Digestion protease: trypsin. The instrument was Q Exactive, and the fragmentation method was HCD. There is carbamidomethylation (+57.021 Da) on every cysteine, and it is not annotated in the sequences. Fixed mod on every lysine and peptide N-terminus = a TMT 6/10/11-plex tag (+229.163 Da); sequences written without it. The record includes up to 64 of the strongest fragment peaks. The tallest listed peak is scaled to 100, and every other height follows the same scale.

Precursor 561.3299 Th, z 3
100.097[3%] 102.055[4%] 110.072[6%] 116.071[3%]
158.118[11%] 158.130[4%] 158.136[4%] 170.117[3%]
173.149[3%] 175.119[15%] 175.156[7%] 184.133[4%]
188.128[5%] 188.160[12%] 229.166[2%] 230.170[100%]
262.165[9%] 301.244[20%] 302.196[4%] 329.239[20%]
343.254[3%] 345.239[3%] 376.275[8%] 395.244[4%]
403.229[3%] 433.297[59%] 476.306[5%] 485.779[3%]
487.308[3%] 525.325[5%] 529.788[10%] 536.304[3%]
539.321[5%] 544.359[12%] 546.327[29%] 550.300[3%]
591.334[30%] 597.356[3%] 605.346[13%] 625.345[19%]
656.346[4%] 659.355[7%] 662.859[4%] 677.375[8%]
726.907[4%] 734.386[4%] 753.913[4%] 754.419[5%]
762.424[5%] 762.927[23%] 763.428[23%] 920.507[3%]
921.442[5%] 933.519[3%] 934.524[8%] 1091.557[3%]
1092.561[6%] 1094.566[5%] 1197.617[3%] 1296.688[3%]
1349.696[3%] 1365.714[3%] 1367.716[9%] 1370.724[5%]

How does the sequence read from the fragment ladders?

The precursor ion at m/z 561.3299 carries charge 3+, so its neutral mass is 1680.968 Da.

y series | from C-terminus | start H2O + H+ (19.018):
y1 376.275: +357.257 = K(+229.16)
y2 433.297: +57.022 = G
y4 605.346: +172.049 = a gap, perhaps D + G
y5 734.386: +129.040 = E
From the last y ion up to MH+: 947.59 = a gap that this step does not resolve

For the b series, read from the N-terminus and start from a proton (1.007):
b1 329.239: +328.232 = V with the terminal +229.16
b2 476.306: +147.067 = F
b3 591.334: +115.028 = D

Joining the ladders at b 591.334 and y 734.386: 357.26 = K(+229.16)

Partial sequence: VFDKE(172.049 Da)GK.

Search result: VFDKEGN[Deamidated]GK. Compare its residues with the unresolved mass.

Gap 172.049 -> GN[Deamidated] (172.048)
Peptide mass: 1680.966 Da (calculated).

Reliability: 99%
Fragment annotation:
y1: 376.275
y2: 433.297
y4: 605.346
y5: 734.386
y6++: 546.327
y8++: 677.375
b1: 329.239
b2: 476.306
b3: 591.334
b5++: 539.321
b7++: 625.345
a1: 301.244
internal DKEG: 659.355
imm. E: 102.055
tag ion: 230.170